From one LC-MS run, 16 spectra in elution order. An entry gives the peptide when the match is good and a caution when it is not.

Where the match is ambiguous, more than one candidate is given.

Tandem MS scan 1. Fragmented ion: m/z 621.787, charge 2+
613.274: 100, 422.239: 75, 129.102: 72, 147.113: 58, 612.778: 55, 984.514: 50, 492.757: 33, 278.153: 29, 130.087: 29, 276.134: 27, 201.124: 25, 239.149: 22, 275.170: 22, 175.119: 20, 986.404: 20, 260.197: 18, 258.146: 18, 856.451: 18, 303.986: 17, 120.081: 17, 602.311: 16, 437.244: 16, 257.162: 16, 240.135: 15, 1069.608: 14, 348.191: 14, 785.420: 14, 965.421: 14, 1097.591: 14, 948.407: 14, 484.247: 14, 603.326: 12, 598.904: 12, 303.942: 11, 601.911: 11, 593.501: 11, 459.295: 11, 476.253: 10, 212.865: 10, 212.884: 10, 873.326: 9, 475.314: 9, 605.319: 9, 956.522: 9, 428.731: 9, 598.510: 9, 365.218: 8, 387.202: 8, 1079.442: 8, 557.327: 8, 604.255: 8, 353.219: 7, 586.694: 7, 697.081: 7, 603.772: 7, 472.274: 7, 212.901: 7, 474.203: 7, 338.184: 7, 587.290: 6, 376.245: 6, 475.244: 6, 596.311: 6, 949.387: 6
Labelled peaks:
mz,ion
147.113,y1 +K
278.153,y2 +M
873.326,y7
986.404,y8 +L
257.162,b2 +QK
965.421,b8
129.102,y1-H2O
130.087,y1-NH3
239.149,b2-H2O
240.135,b2-NH3
353.219,b3-NH3
474.203,b8-H2O++
1079.442,b9-NH3
612.778,precursor-H2O++
613.274,precursor-NH3++
Proposed peptides:
#1 QKLEEDAEMK + a sodium ion in place of a proton (+21.982 Da) (site open) - 40%

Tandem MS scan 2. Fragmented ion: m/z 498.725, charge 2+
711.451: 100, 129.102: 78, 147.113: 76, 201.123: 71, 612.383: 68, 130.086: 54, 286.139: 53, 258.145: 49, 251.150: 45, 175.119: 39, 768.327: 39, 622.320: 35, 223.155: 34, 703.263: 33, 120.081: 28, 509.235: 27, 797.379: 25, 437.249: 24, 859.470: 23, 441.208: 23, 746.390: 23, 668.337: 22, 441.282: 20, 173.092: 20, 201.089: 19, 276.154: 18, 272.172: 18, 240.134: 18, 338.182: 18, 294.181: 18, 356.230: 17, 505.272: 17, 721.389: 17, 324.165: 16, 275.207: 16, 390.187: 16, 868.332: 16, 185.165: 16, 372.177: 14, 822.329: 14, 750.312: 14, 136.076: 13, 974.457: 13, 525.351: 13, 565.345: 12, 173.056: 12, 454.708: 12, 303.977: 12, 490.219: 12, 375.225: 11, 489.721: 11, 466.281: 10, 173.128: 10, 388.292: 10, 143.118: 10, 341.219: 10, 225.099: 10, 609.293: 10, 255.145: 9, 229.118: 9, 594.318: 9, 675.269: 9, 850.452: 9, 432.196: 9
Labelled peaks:
mz,ion
147.113,y1 +K
294.181,y2 +F
768.327,y6
441.208,y7++ +L
229.118,b2 +DL
286.139,b3 +G
703.263,b6 +EE[Cation:Na]H
129.102,y1-H2O
130.086,y1-NH3
750.312,y6-H2O
201.123,a2
258.145,a3
675.269,a6
489.721,precursor-H2O++
120.081,F immonium
490.219,precursor-H2O++ M+1
Proposed peptides:
#1 DLGEEHFK with a sodium ion in place of a proton (+21.982 Da); the site is not settled - 90%

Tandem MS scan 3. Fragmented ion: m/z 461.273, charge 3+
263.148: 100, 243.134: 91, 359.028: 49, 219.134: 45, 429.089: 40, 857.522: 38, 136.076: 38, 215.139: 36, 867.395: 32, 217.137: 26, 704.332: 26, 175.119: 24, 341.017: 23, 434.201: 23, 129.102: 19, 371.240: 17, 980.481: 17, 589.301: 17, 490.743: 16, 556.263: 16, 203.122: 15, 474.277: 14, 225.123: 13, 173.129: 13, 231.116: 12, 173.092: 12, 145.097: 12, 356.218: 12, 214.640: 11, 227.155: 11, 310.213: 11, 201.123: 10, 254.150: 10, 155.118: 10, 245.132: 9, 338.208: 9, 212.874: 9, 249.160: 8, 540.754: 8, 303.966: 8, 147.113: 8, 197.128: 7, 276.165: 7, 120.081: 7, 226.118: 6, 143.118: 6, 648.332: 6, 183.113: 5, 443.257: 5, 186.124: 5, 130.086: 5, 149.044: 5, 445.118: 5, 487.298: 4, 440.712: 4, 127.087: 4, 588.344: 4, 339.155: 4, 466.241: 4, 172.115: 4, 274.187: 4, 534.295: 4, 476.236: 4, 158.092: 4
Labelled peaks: none
Proposed peptides: no peptide assigned

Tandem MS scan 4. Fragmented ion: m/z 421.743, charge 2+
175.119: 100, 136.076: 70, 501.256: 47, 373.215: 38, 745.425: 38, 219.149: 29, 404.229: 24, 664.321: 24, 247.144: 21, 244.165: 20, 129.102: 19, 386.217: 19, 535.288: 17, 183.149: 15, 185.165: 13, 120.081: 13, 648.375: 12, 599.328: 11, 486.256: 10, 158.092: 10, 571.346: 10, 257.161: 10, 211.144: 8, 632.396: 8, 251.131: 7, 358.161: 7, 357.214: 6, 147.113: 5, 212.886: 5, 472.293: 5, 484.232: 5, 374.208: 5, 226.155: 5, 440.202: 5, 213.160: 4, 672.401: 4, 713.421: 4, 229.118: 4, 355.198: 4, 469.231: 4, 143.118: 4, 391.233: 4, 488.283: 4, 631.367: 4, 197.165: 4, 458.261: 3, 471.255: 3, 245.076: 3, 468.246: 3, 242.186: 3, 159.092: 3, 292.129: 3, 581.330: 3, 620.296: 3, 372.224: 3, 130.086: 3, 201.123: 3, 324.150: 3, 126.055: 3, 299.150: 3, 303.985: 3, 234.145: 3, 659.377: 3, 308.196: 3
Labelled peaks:
mz,ion
147.113,y1 +K
244.165,y2 +P
372.224,y3 +Q
535.288,y4 +Y
648.375,y5 +I
745.425,y6 +P
373.215,y6++
308.196,b3 +PPI
471.255,b4 +Y
129.102,y1-H2O
130.086,y1-NH3
226.155,y2-H2O
355.198,y3-NH3
374.208,int. PIY
136.076,Y immonium
Proposed peptides:
#1 PPIYQPK - 99%

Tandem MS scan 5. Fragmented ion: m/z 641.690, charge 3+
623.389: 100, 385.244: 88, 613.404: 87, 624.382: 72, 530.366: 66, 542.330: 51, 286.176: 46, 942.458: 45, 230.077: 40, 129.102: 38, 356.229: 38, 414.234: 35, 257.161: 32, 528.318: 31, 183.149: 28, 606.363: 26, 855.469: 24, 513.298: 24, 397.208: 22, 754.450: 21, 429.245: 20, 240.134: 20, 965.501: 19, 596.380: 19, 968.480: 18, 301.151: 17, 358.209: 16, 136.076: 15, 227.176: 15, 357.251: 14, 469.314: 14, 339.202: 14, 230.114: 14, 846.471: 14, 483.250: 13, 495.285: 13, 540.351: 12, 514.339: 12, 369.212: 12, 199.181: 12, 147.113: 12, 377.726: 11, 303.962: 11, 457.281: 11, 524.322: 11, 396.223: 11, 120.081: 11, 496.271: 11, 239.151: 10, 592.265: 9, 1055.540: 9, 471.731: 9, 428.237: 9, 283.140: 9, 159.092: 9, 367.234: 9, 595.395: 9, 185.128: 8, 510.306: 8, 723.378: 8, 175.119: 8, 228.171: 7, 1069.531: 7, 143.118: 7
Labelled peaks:
mz,ion
147.113,y1 +K
754.450,y8
377.726,y8++
1069.531,b10
129.102,y1-H2O
369.212,y8-NH3++
Proposed peptides:
#1 KGVHC[Carbamidomethyl]VMSLGVPGPATLAK as its M+1 isotope - 30%

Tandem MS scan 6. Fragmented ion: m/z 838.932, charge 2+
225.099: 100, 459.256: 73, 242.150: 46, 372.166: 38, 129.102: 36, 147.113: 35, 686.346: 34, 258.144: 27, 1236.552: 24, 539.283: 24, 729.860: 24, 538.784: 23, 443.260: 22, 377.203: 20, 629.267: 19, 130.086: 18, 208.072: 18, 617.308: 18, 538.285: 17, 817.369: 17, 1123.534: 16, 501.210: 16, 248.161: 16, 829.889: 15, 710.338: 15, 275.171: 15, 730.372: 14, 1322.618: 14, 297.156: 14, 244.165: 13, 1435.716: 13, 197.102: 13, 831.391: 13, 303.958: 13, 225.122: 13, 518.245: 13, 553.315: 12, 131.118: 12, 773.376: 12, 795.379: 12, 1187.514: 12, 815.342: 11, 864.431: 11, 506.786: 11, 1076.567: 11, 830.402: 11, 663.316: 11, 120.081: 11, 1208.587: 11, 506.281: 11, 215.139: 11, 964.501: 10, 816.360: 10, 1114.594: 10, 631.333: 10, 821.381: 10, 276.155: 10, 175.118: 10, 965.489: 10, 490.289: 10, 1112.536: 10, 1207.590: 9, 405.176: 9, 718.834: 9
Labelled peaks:
mz,ion
147.113,y1 +K
275.171,y2 +Q
631.333,y5 +LEN
964.501,y8 +YAV
1207.590,y10 +N[Deamidated]Q
1322.618,y11 +D
1435.716,y12 +L
242.150,b2 +LQ
129.102,y1-H2O
130.086,y1-NH3
258.144,y2-NH3
773.376,y13-H2O++
225.122,b2-NH3
830.402,precursor-NH3++
1208.587,y10 M+1
Proposed peptides:
#1 LQLDN[Deamidated]QYAVLENQK - 80%
#2 LQLDNQYAVLEN[Deamidated]QK - 10%

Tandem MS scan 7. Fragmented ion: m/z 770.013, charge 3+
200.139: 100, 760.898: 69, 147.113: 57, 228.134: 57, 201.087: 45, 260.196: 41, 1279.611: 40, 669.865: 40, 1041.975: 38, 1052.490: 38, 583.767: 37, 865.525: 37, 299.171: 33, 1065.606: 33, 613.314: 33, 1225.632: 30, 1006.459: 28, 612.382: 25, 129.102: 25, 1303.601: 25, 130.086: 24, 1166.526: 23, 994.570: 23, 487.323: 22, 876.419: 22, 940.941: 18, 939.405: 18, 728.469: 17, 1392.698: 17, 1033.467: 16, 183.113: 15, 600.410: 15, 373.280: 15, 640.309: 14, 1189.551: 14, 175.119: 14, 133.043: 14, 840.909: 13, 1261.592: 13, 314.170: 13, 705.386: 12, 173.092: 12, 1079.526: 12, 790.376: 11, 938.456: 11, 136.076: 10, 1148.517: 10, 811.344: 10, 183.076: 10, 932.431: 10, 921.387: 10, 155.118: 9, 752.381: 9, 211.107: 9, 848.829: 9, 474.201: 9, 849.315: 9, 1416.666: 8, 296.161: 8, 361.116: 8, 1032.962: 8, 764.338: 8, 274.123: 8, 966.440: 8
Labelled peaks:
mz,ion
175.119,y1 +R
612.382,y5
228.134,b2 +NI
211.107,b2-NH3
200.139,a2
764.338,precursor-NH3+++
133.043,C(cam) immonium
Proposed peptides:
#1 NIELIC[Carbamidomethyl]QENEGENDPVLQR with a calcium ion in place of two protons (+37.947 Da); the site is not settled - 25%

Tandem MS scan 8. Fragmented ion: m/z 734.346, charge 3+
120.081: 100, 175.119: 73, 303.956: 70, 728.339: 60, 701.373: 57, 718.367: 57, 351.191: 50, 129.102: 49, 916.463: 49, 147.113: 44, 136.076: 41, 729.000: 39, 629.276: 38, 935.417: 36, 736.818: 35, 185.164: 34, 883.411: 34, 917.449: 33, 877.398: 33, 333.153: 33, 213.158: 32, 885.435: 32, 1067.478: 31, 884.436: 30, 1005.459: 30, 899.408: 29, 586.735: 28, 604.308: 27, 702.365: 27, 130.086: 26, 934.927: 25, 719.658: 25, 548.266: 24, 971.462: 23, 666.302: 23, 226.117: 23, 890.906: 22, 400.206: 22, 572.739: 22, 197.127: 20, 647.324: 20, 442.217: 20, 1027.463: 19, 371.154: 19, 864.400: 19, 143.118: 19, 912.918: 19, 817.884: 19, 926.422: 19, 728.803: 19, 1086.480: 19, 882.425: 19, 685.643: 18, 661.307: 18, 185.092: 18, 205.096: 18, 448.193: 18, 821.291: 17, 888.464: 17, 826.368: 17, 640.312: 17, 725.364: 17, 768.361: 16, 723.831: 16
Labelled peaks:
mz,ion
175.119,y1 +R
604.308,y5
701.373,y6 +P
351.191,y6++
916.463,y9 +GGT
899.408,y18++
934.927,y19++ +A
1027.463,y21++ +GQ
205.096,b2 +FG
333.153,b3 +Q
890.906,y18-NH3++
926.422,y19-NH3++
728.339,precursor-H2O+++
120.081,F immonium
Proposed peptides:
#1 FGQAATMEGIGAIGGTPPAFNR with a calcium ion in place of two protons (+37.947 Da); the site is not settled - 40%

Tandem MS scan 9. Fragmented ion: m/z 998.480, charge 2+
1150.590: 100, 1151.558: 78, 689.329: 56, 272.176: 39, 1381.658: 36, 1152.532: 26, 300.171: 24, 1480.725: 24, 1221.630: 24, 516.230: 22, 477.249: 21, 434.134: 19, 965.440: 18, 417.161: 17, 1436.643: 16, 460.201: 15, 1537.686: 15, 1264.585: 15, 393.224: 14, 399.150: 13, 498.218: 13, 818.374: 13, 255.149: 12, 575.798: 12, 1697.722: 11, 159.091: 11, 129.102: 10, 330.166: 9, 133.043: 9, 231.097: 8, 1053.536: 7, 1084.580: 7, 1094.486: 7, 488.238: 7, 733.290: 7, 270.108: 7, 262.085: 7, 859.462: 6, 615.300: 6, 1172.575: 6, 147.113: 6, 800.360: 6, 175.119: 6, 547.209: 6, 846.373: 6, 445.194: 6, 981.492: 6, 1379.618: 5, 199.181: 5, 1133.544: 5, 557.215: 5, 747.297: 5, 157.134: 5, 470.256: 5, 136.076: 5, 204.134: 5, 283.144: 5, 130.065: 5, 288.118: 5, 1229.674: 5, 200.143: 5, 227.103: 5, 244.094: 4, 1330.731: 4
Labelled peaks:
mz,ion
175.119,y1 +R
393.224,y3 +FA
1053.536,y9
1150.590,y10 +P
575.798,y10++
1221.630,y11 +A
1381.658,y12 +C[Carbamidomethyl]
1480.725,y13 +V
288.118,b3 +ADT
417.161,b4 +E
516.230,b5 +V
615.300,b6 +V
846.373,b8 +C[Carbamidomethyl]A
270.108,b3-H2O
399.150,b4-H2O
498.218,b5-H2O
488.238,a5
818.374,a8
330.166,int. TEV
445.194,int. DTEV
133.043,C(cam) immonium
136.076,Y immonium
Proposed peptides:
#1 ADTEVVC[Carbamidomethyl]APPTAYIDFAR - 99%

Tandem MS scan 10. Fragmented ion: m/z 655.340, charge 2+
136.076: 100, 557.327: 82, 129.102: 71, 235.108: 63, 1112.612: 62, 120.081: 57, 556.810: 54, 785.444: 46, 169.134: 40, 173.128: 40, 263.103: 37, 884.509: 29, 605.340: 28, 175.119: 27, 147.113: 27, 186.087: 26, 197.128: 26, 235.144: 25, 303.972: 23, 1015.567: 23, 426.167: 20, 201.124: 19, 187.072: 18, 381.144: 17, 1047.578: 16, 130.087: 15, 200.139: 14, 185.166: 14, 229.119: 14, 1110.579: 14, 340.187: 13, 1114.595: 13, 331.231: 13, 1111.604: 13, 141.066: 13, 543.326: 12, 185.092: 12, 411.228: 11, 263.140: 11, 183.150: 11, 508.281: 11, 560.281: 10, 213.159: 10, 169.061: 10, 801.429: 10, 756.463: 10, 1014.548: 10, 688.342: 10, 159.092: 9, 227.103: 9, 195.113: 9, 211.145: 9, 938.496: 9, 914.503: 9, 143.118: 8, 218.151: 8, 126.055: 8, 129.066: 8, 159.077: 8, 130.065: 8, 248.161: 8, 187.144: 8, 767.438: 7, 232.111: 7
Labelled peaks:
mz,ion
147.113,y1 +K
218.151,y2 +A
331.231,y3 +L
557.327,y5 +PE
785.444,y7 +EV
884.509,y8 +V
1047.578,y9 +Y
263.103,b2 +N[Deamidated]F
426.167,b3 +Y
129.102,y1-H2O
130.087,y1-NH3
200.139,y2-H2O
201.124,y2-NH3
767.438,y7-H2O
235.108,a2
340.187,int. PEL
120.081,F immonium
136.076,Y immonium
Proposed peptides:
#1 N[Deamidated]FYVEVPELAK - 98%

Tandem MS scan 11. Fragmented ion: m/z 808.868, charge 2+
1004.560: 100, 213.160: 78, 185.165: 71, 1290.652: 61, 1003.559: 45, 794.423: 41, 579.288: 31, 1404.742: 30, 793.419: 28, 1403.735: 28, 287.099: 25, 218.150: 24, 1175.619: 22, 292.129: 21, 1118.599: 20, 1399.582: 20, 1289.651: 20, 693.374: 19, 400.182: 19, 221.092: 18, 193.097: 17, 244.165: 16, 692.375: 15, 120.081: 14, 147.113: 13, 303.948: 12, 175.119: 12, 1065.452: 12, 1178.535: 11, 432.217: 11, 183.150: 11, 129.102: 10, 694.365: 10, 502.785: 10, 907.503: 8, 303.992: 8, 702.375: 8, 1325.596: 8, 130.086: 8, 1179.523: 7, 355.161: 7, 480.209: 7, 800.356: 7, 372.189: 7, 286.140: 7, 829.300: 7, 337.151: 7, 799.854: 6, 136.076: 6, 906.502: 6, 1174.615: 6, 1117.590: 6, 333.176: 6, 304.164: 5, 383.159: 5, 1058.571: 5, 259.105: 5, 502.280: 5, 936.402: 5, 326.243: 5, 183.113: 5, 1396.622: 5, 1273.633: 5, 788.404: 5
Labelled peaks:
mz,ion
147.113,y1 +K
218.150,y2 +A
333.176,y3 +D
936.402,y8
1065.452,y9 +E
1178.535,y10 +I
1325.596,y11 +F
221.092,b2 +GY
292.129,b3 +A
1399.582,b12
129.102,y1-H2O
130.086,y1-NH3
193.097,a2
799.854,precursor-H2O++
800.356,precursor-NH3++
120.081,F immonium
136.076,Y immonium
Proposed peptides:
#1 GYAFIEFASFEDAK plus a sodium ion in place of a proton (+21.982 Da), site not determined - 90%

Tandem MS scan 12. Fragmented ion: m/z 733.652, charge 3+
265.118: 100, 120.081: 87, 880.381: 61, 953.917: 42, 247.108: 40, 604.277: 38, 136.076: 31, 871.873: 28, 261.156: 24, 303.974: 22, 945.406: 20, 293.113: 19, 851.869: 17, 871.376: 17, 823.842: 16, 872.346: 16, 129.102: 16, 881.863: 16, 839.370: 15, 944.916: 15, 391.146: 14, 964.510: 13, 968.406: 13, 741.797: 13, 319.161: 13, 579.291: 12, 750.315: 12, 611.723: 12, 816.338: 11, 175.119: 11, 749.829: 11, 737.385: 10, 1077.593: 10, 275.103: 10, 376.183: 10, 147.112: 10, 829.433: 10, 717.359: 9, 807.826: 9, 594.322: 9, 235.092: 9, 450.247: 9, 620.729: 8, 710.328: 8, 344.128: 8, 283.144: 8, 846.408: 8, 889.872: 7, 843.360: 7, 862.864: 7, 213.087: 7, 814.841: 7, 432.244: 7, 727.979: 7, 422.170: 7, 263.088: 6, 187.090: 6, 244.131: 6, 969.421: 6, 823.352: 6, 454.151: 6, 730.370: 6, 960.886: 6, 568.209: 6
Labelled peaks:
mz,ion
147.112,y1 +K
261.156,y2 +N
376.183,y3 +D
604.277,y5 +PM
717.359,y6 +L
846.408,y7 +E
749.829,y13++
823.352,y14++ +F
851.869,y15++ +G
880.381,y16++ +G
953.917,y17++ +F
293.113,b2 +EY
129.102,y1-H2O
244.131,y2-NH3
814.841,y14-NH3++
843.360,y15-NH3++
871.376,y16-H2O++
871.873,y16-NH3++
944.916,y17-H2O++
945.406,y17-NH3++
275.103,b2-H2O
422.170,b3-H2O
265.118,a2
727.979,precursor-NH3+++
344.128,int. PMD
120.081,F immonium
136.076,Y immonium
Proposed peptides:
#1 EYFGGFGEVESIELPMDNK and a potassium ion in place of a proton (+37.956 Da), position not fixed by the fragments - 90%

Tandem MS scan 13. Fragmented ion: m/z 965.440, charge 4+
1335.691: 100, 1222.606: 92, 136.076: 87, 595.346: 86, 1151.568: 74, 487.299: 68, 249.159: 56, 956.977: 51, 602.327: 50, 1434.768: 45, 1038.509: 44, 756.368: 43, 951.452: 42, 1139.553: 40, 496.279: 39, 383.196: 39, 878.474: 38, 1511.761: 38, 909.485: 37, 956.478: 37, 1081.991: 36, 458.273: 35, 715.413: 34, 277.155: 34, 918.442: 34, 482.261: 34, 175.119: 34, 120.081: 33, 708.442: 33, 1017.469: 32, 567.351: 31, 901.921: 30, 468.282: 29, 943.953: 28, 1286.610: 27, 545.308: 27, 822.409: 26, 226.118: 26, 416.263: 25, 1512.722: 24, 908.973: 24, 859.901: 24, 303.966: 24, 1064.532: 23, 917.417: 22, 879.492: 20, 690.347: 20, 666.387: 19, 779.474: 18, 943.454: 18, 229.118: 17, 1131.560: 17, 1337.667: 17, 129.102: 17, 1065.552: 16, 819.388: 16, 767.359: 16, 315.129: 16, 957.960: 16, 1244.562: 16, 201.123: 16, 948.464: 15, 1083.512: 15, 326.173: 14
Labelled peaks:
mz,ion
175.119,y1 +R
416.263,y4 +GLA
487.299,y5 +A
602.327,y6 +D
715.413,y7 +L
878.474,y8 +Y
1038.509,y9 +C[Carbamidomethyl]
1139.553,y10 +T
1286.610,y11 +F
756.368,y14++ +PGA
917.417,y17++ +D[Cation:Na]GQ
1017.469,y19++ +SI
1081.991,y20++ +E
277.155,b2 +IY
690.347,b6
819.388,b7 +E
249.159,a2
226.118,int. PGA
315.129,int. EGQ
120.081,F immonium
136.076,Y immonium
Proposed peptides:
#1 IYEGQVEVTGDEYNVESIDGQPGAFTC[Carbamidomethyl]YLDAGLAR, carrying a sodium ion in place of a proton (+21.982 Da) at an undetermined site - 90%

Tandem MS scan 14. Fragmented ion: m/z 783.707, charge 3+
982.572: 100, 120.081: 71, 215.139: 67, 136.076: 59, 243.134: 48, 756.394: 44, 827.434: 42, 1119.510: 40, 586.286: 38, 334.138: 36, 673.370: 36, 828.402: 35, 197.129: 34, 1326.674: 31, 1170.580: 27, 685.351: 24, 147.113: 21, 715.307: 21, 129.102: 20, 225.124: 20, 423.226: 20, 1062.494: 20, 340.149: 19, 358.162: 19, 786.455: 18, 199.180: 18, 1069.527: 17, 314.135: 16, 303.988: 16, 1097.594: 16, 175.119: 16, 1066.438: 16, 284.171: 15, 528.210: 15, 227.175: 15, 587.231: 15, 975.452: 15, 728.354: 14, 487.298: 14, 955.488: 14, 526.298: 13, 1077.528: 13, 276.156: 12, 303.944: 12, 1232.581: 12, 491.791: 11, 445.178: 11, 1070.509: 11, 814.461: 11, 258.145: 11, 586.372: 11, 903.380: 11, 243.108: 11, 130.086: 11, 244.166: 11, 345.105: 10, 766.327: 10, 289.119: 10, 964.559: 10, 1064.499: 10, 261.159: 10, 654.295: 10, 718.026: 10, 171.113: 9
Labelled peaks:
mz,ion
147.113,y1 +K
276.156,y2 +E
423.226,y3 +F
586.286,y4 +Y
685.351,y5 +V
756.394,y6 +A
827.434,y7 +A
955.488,y8 +Q
1069.527,y9 +N
1170.580,y10 +T
243.134,b2 +EL
358.162,b3 +D
903.380,b8
1066.438,b9 +Y
129.102,y1-H2O
130.086,y1-NH3
258.145,y2-H2O
225.124,b2-H2O
340.149,b3-H2O
215.139,a2
171.113,int. AV
243.108,int. NQ
314.135,int. DPT
445.178,int. PTN[Deamidated]M
120.081,F immonium
136.076,Y immonium
Proposed peptides:
#1 ELDPTN[Deamidated]MTYITNQAAVYFEK - 90%

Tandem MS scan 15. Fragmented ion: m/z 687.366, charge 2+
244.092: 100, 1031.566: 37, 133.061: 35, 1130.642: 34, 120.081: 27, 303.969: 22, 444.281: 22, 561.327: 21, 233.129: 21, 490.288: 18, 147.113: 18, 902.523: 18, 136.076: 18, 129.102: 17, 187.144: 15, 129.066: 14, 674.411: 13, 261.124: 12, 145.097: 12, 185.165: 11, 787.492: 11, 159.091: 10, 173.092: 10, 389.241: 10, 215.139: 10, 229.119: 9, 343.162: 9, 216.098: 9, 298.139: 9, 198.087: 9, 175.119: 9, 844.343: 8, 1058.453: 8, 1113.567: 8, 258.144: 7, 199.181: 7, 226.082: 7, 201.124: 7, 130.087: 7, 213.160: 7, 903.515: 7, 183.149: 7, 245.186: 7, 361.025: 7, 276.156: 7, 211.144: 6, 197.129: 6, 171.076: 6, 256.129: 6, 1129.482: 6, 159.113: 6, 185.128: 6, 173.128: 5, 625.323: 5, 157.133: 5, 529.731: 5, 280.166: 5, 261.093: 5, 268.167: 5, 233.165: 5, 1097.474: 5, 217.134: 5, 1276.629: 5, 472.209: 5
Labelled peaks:
mz,ion
147.113,y1 +K
276.156,y2 +E
389.241,y3 +L
490.288,y4 +T
561.327,y5 +A
674.411,y6 +L
787.492,y7 +L
902.523,y8 +D
1031.566,y9 +E
1130.642,y10 +V
244.092,b2 +N[Deamidated]Q
343.162,b3 +V
472.209,b4 +E
129.102,y1-H2O
130.087,y1-NH3
258.144,y2-H2O
226.082,b2-H2O
216.098,a2
145.097,int. AT-CO
157.133,int. LA-CO
173.092,int. AT
185.128,int. LA
187.144,int. TL-CO
197.129,int. TL-H2O
201.124,int. VE-CO
215.139,int. TL
229.119,int. VE
Proposed peptides:
#1 N[Deamidated]QVEDLLATLEK - 95%

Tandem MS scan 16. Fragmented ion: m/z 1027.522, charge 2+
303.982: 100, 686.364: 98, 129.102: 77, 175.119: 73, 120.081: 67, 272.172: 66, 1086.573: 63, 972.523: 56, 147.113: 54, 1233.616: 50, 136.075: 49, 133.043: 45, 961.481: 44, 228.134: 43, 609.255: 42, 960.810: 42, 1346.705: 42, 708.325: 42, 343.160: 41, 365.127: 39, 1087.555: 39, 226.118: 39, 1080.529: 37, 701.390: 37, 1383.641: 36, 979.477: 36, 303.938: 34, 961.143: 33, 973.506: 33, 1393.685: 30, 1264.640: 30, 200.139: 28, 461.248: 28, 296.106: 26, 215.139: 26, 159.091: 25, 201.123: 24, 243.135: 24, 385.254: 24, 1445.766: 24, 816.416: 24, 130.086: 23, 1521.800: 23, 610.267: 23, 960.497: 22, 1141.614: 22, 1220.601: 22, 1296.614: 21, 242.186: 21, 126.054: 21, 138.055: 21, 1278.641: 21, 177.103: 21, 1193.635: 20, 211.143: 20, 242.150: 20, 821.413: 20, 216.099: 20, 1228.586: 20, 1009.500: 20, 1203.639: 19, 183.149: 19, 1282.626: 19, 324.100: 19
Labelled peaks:
mz,ion
175.119,y1 +R
272.172,y2 +P
385.254,y3 +I
972.523,y8
1086.573,y9 +N
1233.616,y10 +F
1346.705,y11 +L
1445.766,y12 +V
242.186,b2 +IK
609.255,b5 +SC[Trioxidation]E
708.325,b6 +V
821.413,b7 +L
120.081,F immonium
Proposed peptides:
#1 IKSC[Trioxidation]EVLFNPFDDIIPR - 85%

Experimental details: Source species: Homo sapiens. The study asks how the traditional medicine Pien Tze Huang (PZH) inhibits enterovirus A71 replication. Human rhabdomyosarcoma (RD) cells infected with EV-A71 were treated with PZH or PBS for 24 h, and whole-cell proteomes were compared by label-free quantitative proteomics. Sample conditions: run type: blank. Protease for the digest: trypsin. Spectra from Q Exactive HF, fragmentation method HCD.